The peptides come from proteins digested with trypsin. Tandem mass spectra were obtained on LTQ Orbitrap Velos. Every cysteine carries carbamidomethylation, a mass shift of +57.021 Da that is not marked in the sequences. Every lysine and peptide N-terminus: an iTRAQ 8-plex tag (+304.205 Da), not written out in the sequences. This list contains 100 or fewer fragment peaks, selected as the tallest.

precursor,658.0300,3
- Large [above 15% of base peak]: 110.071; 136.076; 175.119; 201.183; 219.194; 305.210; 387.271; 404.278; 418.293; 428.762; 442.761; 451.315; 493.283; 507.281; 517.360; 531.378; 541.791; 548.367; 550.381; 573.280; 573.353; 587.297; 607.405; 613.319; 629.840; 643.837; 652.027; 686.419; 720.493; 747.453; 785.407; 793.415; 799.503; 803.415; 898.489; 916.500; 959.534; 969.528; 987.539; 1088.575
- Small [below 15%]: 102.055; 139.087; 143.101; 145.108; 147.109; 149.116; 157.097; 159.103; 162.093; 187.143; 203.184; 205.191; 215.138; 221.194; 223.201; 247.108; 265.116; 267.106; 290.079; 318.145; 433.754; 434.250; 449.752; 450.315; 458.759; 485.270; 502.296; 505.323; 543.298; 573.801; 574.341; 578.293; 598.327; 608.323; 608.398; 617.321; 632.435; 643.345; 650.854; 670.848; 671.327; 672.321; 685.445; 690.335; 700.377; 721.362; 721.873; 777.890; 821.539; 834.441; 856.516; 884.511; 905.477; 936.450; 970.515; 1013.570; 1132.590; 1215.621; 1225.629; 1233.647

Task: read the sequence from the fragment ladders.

The precursor, m/z 658.0300 with charge state 3+, has neutral mass 1971.068 Da.

y ions read from the C-terminal end; the starting point is water plus a proton (19.018):
y1 175.119: +156.101 = R
y3 387.271: +212.152 = a gap, perhaps L/I + V
y4 502.296: +115.025 = D
y6 686.419: +184.123 = a gap, perhaps A + L/I
y7 799.503: +113.084 = L/I
y8 959.534: +160.031 = C(+57.02)
y9 1088.575: +129.041 = E
y10 1225.629: +137.054 = H
Mass difference, last y ion to MH+: 746.45 = a gap of unknown composition

Here is the b series, read from the N-terminus and starting from a proton (1.007):
b1 418.293: +417.286 = L/I with the terminal +304.21
b2 531.378: +113.085 = L/I
b3 632.435: +101.057 = T
b4 747.453: +115.018 = D
b5 884.511: +137.058 = H
b6 1013.570: +129.059 = E

These steps get as far as LLTDHECL(184.123 Da)D(212.152 Da)R, leaving the gaps open. L = Leu or Ile.

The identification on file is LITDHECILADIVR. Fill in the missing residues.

LA accounts for the 184.123 gap (calc. 184.121).
IV accounts for the 212.152 gap (calc. 212.152).
The whole peptide comes to 1971.077 Da, against 1971.068 measured.

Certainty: high, 99%
Explained peaks: immonium E = 102.055 | immonium H = 110.071 | y1 = 175.119 | IT-28 internal = 187.143 | IT internal = 215.138 | HE internal = 267.106 | EC internal = 290.079 | tag ion = 305.210 | y3 = 387.271 | b1 = 418.293 | b5-18(2+) = 433.754 | b5(2+) = 442.761 | y4-17 = 485.270 | y4 = 502.296 | b6(2+) = 507.281 | b2 = 531.378 | b7-18(2+) = 578.293 | b7(2+) = 587.297 | y10(2+) = 613.319 | b3 = 632.435 | b8(2+) = 643.837 | precursor-18(3+) = 652.027 | y6 = 686.419 | b9(2+) = 700.377 | y12(2+) = 721.362 | b4 = 747.453 | y13(2+) = 777.890 | b11(2+) = 793.415 | y7 = 799.503 | a5 = 856.516 | b5 = 884.511 | y8 = 959.534 | b6 = 1013.570 | y9 = 1088.575 | y10 = 1225.629